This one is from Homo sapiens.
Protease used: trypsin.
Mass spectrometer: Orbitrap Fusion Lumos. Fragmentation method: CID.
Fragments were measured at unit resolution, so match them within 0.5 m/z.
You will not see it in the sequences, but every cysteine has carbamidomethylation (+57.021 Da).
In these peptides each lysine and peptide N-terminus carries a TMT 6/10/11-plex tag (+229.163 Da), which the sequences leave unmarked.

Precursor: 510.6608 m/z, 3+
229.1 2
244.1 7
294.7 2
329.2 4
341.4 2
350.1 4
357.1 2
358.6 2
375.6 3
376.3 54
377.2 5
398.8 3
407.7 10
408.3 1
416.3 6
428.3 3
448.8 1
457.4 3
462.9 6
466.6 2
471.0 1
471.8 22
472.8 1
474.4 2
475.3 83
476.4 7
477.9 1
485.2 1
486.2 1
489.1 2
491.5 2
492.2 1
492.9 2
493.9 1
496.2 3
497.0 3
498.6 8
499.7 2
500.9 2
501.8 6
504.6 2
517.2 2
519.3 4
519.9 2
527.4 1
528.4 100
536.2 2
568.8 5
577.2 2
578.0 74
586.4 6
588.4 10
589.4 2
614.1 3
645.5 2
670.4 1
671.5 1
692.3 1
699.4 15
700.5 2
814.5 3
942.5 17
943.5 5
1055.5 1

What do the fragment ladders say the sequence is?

The precursor is at m/z 510.6608, its charge is 3+, and its neutral mass is 1528.961 Da.

The y series is read from the C-terminus and starts from water plus a proton (19.018):
y1 376.3: +357.3 = K(+229.16)
y2 475.3: +99.0 = V
y3 588.4: +113.1 = L/I
The whole peptide (MH+) lies 941.6 above the last y ion, matching residues not identified by this step

b ladder, starting at 1.007 for a proton, read from the N-terminus:
b1 329.2: +328.2 = V with the terminal +229.16
b2 428.3: +99.1 = V
b4 586.4: +158.1 = a gap that may be A + S, or G + T (this step gives no order)
b5 699.4: +113.0 = L/I
b6 814.5: +115.1 = D
b7 942.5: +128.0 = Q
From the final b ion to the whole peptide (MH+ minus water): 569.5 = residues not identified by this step

The steps fix VV<gap 158.1>LDQLVK, where a mass stands for residues that they leave open. L is written for L/I.

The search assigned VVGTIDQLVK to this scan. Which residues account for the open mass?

GT accounts for the 158.1 gap (calc. 158.069).
Peptide mass: 1528.959 Da (calculated).

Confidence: 0.99
Peaks accounted for:
- 376.3: y1
- 475.3: y2
- 588.4: y3
- 294.7: y3^2
- 416.3: y5^2
- 329.2: b1
- 428.3: b2
- 586.4: b4
- 699.4: b5
- 814.5: b6
- 942.5: b7
- 471.8: b7^2
- 528.4: b8^2
- 578.0: b9^2
- 398.8: b6-H2O^2
- 462.9: b7-H2O^2
- 519.3: b8-H2O^2
- 377.2: y1 iso1
- 476.4: y2 iso1
- 589.4: y3 iso1
- 700.5: b5 iso1
- 943.5: b7 iso1